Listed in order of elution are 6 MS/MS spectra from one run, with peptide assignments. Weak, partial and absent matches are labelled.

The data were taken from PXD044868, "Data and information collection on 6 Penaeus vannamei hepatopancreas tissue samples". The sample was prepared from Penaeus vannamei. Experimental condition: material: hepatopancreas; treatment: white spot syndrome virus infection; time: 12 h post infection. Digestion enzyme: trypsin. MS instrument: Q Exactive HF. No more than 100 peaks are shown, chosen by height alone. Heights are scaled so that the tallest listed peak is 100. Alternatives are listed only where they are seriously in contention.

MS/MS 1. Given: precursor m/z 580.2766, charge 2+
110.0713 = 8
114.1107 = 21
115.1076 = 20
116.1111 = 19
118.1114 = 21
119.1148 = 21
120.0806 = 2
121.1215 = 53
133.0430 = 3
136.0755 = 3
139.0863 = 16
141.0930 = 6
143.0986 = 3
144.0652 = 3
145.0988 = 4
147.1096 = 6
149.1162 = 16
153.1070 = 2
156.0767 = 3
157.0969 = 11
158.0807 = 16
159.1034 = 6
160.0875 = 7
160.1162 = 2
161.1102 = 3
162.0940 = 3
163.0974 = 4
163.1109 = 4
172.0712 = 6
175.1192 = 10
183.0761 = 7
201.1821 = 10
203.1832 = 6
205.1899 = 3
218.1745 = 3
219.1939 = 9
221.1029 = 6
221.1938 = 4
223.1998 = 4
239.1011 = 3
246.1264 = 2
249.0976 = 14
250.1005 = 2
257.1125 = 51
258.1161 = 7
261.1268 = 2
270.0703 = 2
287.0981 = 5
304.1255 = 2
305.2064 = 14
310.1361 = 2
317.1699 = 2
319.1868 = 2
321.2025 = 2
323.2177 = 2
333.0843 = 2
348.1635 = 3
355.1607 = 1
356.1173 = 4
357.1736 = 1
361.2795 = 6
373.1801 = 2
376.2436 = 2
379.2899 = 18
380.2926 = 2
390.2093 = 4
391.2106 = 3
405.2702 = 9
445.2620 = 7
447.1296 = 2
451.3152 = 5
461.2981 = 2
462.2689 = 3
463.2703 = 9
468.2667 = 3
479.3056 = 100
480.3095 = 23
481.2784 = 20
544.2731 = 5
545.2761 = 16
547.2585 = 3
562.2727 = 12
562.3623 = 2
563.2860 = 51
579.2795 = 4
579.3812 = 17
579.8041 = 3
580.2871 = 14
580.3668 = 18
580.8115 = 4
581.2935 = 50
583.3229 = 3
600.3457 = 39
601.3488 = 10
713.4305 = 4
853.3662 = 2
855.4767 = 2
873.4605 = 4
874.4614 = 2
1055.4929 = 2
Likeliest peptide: NGDC(+57.02)IPISQR
ID confidence: good, 90%
Other contenders: none found
PTMs: carbamidomethylation on C4 | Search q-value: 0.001 | Residues whose order the peaks leave open: N1-G2, P6-I7, S8-Q9
Marked peaks: y1 (175.1192) | y3 (390.2093) | y5 (600.3457) | y6 (713.4305) | y7 (873.4605) | b2 (172.0712) | b3 (287.0981) | b4 (447.1296) | y3-NH3 (373.1801) | y5-NH3 (583.3229) | b3-NH3 (270.0703) | imm(C(cam)) (133.0430) | reporter ion (114.1107) | reporter ion (115.1076) | reporter ion (116.1111) | reporter ion (118.1114) | reporter ion (119.1148) | reporter ion (121.1215) | y5+i (601.3488) | y7+i (874.4614)

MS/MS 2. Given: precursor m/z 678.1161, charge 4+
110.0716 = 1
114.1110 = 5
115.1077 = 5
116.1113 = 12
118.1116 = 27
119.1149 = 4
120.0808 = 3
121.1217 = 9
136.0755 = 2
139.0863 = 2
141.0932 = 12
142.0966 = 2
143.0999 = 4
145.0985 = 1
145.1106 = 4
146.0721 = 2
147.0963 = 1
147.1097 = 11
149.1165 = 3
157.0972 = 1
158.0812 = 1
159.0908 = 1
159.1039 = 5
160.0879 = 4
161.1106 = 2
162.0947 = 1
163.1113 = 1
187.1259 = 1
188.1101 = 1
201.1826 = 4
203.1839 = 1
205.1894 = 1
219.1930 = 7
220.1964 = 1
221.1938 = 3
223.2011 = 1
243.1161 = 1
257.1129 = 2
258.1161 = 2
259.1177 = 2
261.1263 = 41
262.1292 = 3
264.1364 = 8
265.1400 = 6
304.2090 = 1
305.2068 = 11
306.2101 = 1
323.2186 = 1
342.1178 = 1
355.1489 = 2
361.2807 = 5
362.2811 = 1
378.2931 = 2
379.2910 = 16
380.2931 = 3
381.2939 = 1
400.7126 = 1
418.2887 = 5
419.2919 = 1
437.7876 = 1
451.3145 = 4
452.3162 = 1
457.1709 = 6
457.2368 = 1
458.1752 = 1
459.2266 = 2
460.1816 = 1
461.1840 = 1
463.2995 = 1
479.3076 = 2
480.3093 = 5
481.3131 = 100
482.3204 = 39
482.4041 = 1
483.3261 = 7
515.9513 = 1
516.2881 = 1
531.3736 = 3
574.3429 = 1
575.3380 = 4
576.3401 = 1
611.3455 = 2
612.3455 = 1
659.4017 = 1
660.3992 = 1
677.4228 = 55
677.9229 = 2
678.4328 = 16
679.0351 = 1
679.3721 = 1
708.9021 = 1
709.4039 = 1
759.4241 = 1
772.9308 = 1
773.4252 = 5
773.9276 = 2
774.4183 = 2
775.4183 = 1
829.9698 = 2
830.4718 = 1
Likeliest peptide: (+304.21)-K(+304.21)HPQTSEEIFEYC(+57.02)K(+304.21) selected as M+1
ID confidence: fair, 75%
Other contenders: none found
Marked peaks: y1 (451.3145) | y2 (611.3455) | b2^2 (437.7876) | b7^2 (708.9021) | b8^2 (773.4252) | b8^3 (515.9513) | b9^2 (829.9698) | imm(H) (110.0716) | imm(Y) (136.0755) | reporter ion (114.1110) | reporter ion (115.1077) | reporter ion (116.1113) | reporter ion (118.1116) | reporter ion (119.1149) | reporter ion (121.1217) | y1+i (452.3162) | b8^3+i (516.2881) | y2+i (612.3455) | b7^2+i (709.4039) | b8^2+i (773.9276) | b9^2+i (830.4718)

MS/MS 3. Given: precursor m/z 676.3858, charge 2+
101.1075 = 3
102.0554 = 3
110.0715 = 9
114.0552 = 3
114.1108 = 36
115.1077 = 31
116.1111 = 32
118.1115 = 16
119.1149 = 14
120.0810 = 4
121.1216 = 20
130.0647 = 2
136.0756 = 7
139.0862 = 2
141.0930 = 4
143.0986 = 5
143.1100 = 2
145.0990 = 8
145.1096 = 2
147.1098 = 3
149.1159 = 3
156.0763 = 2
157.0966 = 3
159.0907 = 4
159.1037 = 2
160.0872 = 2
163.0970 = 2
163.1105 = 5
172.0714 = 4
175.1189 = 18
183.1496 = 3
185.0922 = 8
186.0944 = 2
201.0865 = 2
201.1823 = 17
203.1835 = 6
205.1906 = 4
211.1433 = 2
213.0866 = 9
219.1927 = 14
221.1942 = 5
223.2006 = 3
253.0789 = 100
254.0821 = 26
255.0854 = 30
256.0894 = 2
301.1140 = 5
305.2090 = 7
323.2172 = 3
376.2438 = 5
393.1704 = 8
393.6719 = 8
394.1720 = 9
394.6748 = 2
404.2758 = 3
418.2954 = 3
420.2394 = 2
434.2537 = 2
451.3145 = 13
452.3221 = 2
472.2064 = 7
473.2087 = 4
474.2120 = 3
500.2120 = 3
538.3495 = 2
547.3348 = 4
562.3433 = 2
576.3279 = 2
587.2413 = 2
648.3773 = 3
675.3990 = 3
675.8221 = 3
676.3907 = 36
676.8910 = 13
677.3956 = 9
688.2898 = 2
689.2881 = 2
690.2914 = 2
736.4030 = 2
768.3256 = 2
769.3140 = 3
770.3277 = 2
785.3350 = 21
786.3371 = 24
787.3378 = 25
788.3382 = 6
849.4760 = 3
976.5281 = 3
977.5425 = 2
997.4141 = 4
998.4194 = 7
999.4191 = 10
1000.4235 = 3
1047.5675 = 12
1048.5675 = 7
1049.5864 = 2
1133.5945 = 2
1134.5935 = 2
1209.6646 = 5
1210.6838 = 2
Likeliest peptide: (+304.21)-AC(+57.02)SLLVTQR
ID confidence: good, 85%
Other contenders: none found
PTMs: an iTRAQ 8-plex tag on the N-terminus and carbamidomethylation on C2 | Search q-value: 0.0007 | Residues whose order the peaks leave open: C2-L4, V6-T7
Marked peaks: y1 (175.1189) | y8 (976.5281) | b1 (376.2438) | b4 (736.4030) | b5 (849.4760) | b7 (1049.5864) | precursor^2 (676.3907) | reporter ion (114.1108) | reporter ion (115.1077) | reporter ion (116.1111) | reporter ion (118.1115) | reporter ion (119.1149) | reporter ion (121.1216) | precursor^2+i (676.8910) | precursor^2+2i (677.3956)

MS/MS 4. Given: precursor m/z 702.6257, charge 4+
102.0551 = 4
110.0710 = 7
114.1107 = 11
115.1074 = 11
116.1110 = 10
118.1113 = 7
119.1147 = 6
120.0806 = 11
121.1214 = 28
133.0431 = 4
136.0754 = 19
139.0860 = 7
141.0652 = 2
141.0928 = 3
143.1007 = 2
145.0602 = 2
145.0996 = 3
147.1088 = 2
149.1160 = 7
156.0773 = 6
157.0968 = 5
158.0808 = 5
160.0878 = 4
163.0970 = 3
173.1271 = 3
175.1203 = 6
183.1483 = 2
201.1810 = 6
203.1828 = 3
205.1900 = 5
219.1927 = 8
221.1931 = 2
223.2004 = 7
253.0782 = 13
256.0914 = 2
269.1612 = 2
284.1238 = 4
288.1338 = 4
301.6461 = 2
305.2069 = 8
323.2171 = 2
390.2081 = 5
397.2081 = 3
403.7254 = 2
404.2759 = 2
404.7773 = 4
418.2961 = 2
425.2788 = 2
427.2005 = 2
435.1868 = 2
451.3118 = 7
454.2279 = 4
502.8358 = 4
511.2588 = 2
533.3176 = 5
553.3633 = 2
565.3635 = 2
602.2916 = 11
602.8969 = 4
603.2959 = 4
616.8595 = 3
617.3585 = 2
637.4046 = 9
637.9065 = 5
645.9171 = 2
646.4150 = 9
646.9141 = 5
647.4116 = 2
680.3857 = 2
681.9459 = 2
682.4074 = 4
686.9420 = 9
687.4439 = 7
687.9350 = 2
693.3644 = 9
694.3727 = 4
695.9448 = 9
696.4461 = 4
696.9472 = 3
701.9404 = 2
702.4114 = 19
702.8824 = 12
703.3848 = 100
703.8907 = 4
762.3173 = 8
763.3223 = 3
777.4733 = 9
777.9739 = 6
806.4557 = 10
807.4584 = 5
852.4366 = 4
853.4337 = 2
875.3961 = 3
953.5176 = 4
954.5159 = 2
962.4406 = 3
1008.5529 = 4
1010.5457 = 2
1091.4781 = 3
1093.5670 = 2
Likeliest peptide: (+304.21)-AK(+304.21)PVTVSVYYESLC(+57.02)PDSQR
ID confidence: firm, 99%
Other contenders: none found
PTMs: an iTRAQ 8-plex tag on the N-terminus, an iTRAQ 8-plex tag on K2 and carbamidomethylation on C14 | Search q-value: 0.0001 | Residues whose order the peaks leave open: A1-K2, P3-V4, P15-D16, S17-Q18
Marked peaks: y1 (175.1203) | y3 (390.2081) | y5 (602.2916) | y5^2 (301.6461) | y6 (762.3173) | y7 (875.3961) | y8 (962.4406) | y9 (1091.4781) | b2^2 (404.7773) | b4^2 (502.8358) | b5^2 (553.3633) | b6^2 (602.8969) | b7^2 (646.4150) | b8^2 (695.9448) | b9^2 (777.4733) | b7-H2O^2 (637.4046) | b8-H2O^2 (686.9420) | imm(E) (102.0551) | imm(C(cam)) (133.0431) | imm(Y) (136.0754) | reporter ion (114.1107) | reporter ion (115.1074) | reporter ion (116.1110) | reporter ion (118.1113) | reporter ion (119.1147) | reporter ion (121.1214) | y5+i (603.2959) | b7-H2O^2+i (637.9065) | b7^2+i (646.9141) | b7^2+2i (647.4116) | b8-H2O^2+i (687.4439) | b8^2+i (696.4461) | b8^2+2i (696.9472) | y6+i (763.3223) | b9^2+i (777.9739)

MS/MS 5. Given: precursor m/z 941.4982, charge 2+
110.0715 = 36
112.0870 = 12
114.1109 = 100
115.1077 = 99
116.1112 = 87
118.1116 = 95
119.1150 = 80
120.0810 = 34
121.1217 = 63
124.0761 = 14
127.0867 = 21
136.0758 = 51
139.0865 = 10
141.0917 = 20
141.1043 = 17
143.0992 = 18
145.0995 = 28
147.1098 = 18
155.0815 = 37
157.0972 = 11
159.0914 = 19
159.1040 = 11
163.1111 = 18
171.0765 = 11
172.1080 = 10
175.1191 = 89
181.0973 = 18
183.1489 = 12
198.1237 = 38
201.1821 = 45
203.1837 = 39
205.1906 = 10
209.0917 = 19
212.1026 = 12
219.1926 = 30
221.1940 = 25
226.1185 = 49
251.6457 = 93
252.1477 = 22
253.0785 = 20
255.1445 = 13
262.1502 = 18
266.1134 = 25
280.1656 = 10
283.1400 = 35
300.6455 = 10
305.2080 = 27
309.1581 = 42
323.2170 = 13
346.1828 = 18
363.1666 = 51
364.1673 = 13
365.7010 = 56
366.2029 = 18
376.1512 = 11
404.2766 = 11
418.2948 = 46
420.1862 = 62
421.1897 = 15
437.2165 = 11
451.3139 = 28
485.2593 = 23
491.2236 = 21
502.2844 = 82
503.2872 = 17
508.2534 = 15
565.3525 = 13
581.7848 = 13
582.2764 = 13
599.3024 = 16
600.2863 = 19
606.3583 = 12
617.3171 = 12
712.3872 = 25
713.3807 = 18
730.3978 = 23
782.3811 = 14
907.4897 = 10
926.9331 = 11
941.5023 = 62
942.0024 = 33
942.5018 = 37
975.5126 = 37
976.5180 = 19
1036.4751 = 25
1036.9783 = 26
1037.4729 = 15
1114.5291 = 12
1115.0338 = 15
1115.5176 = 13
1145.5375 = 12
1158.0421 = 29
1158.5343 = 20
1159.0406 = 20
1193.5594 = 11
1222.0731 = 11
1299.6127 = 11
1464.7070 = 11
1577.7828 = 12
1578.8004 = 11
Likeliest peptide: (+304.21)-LMGVSN(+0.98)VGVSEIESR
ID confidence: fair, 75%
Other contenders: none found
Marked peaks: y1 (175.1191) | y2 (262.1502) | y9 (975.5126) | y14 (1464.7070) | b1 (418.2948) | b3 (606.3583) | b6 (907.4897) | precursor^2 (941.5023) | imm(R-NH3) (112.0870) | reporter ion (114.1109) | reporter ion (115.1077) | reporter ion (116.1112) | reporter ion (118.1116) | reporter ion (119.1150) | reporter ion (121.1217) | precursor^2+i (942.0024) | precursor^2+2i (942.5018) | y9+i (976.5180)

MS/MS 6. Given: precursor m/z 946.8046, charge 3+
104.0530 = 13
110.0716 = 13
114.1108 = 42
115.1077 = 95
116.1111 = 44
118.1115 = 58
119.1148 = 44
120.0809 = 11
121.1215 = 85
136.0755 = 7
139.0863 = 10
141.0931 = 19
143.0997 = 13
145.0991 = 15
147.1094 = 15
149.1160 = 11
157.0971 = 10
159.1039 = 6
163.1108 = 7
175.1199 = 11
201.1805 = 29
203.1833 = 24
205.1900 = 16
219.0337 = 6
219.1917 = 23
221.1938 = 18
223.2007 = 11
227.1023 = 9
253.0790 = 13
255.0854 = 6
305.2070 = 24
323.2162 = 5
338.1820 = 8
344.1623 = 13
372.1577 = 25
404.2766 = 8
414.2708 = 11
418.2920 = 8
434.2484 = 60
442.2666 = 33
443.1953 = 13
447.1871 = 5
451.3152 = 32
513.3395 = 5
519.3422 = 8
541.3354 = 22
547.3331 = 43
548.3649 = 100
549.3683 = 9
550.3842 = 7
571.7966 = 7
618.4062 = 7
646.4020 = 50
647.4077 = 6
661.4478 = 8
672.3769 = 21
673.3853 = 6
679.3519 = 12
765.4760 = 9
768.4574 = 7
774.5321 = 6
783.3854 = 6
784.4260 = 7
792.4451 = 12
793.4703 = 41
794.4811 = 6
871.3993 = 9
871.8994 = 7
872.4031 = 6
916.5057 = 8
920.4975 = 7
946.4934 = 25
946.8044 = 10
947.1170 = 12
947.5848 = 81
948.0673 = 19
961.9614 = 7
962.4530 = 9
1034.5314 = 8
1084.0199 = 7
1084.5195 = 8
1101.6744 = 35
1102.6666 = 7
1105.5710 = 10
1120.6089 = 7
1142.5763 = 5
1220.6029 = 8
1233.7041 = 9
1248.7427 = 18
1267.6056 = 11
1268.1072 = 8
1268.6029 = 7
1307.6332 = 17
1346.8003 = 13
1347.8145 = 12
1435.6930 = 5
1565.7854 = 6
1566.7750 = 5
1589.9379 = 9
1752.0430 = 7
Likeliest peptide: (+304.21)-HVMPFPEMPSFDVTESMVK(+304.21) and a sodium ion in place of a proton (+21.982 Da), position not fixed by the fragments
ID confidence: good, 90%
Other contenders: none found
Marked peaks: y1 (451.3152) | y2 (550.3842) | y4 (768.4574) | y11 (1565.7854) | y11^2 (783.3854) | y14^2 (961.9614) | y16^2 (1084.0199) | b1 (442.2666) | b2 (541.3354) | b3 (672.3769) | b5 (916.5057) | b7 (1142.5763) | b7^2 (571.7966) | b12^2 (871.3993) | b14-H2O^2 (962.4530) | a1 (414.2708) | a2 (513.3395) | precursor^3 (946.8044) | ESMV internal (447.1871) | imm(M) (104.0530) | imm(H) (110.0716) | reporter ion (114.1108) | reporter ion (115.1077) | reporter ion (116.1111) | reporter ion (118.1115) | reporter ion (119.1148) | reporter ion (121.1215) | b3+i (673.3853) | b12^2+i (871.8994) | b12^2+2i (872.4031) | y16^2+i (1084.5195)